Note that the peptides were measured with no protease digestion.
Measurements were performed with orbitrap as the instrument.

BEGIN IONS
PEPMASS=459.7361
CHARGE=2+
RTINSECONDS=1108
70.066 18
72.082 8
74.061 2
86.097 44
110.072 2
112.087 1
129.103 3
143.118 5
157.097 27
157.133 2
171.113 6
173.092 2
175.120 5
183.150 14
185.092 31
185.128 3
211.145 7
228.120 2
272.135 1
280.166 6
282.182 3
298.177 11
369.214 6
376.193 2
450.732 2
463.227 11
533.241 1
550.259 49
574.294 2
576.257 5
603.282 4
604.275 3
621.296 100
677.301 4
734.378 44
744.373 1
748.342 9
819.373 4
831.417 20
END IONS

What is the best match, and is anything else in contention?
SPIASSSNR, 0.99

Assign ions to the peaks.
70.066 P immonium
86.097 L/I immonium
112.087 R-NH3 immonium
157.097 a2
157.133 internal IA-CO
175.120 y1
183.150 internal PI-CO
185.092 b2
185.128 internal IA
211.145 internal PI
272.135 y2-NH3
280.166 b3-H2O
282.182 internal PIA
298.177 b3
369.214 b4
376.193 y3
450.732 precursor-H2O++
463.227 y4
550.259 y5
603.282 y6-H2O
604.275 y6-NH3
621.296 y6
734.378 y7

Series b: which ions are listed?
b2, b3 and b4.

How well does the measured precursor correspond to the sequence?
Calculated m/z 459.7356 implies an error of +1.1 ppm.